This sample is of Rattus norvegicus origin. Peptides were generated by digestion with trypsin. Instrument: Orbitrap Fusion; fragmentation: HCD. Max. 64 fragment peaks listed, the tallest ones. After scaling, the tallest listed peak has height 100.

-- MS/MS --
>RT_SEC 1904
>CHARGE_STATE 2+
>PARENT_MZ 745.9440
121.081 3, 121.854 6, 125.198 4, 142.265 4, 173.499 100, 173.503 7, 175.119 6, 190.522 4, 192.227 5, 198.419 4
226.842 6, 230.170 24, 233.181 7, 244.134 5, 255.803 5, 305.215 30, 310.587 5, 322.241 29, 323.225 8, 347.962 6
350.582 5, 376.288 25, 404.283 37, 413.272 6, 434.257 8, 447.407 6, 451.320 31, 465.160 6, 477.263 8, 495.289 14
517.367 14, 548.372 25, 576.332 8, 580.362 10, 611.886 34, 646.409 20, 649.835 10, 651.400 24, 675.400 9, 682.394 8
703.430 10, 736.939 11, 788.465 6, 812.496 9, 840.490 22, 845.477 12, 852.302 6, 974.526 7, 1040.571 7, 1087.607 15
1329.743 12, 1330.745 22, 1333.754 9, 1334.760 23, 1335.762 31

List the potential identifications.
[TMTpro]-VLEGHAEK[TMTpro] (firm)

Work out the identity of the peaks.
305.215  whole tag
376.288  a1+
404.283  b1+
451.320  y1+
517.367  b2+
580.362  y2+
646.409  b3+
651.400  y3+
703.430  b4+
736.939  parent-H2O++
788.465  y4+
812.496  a5+
840.490  b5+
845.477  y5+
974.526  y6+
1040.571  b7+
1087.607  y7+

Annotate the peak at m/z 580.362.
Assignment for m/z 580.362: y2+, i.e. the last 2 residues (EK), charge 1+.

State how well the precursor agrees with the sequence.
Calc. m/z 745.9448, error -1.0 ppm.